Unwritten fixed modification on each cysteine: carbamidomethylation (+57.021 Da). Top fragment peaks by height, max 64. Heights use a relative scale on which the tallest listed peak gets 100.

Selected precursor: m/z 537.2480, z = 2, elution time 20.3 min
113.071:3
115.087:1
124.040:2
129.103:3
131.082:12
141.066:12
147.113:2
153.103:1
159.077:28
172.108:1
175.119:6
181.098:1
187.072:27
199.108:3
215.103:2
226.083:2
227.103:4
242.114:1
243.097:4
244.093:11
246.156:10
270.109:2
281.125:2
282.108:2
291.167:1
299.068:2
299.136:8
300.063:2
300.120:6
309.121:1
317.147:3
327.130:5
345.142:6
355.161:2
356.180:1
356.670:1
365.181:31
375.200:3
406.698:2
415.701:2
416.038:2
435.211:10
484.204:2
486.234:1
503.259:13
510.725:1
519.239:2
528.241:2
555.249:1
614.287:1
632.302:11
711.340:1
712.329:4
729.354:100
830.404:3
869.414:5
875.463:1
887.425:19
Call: GEGTPEQEAR 99%
Modified residues: none; Formula: C42H68N14O19; Theoretical neutral mass: 1072.4785 Da; Explained intensity: 80%; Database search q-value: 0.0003; Source protein: Malic enzyme (100101182, A0A8R2GBT1); Order taken from the database: G1-E2
Ion assignments:
159.077 → a2
175.119 → y1
181.098 → int. TP-H2O
187.072 → b2
199.108 → int. TP
226.083 → b3-H2O
227.103 → int. PE
244.093 → b3
246.156 → y2
317.147 → a4
327.130 → b4-H2O
345.142 → b4
355.161 → int. PEQ
356.670 → y6-NH3++
365.181 → y6++
375.200 → y3
406.698 → y7-H2O++
415.701 → y7++
435.211 → y8-H2O++
484.204 → int. PEQE
486.234 → y4-NH3
503.259 → y4
528.241 → p-H2O++
614.287 → y5-H2O
632.302 → y5
711.340 → y6-H2O
712.329 → y6-NH3
729.354 → y6
830.404 → y7
869.414 → y8-H2O
887.425 → y8

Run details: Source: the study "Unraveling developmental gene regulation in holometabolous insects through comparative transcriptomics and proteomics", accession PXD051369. The sample under study is from Bombyx mori. The sample: material: whole animal; time: pupa, day 3 post-pupation; stage: pupa. The protein sample was treated with trypsin for digestion. Recorded with HCD fragmentation (instrument: Orbitrap Exploris 480).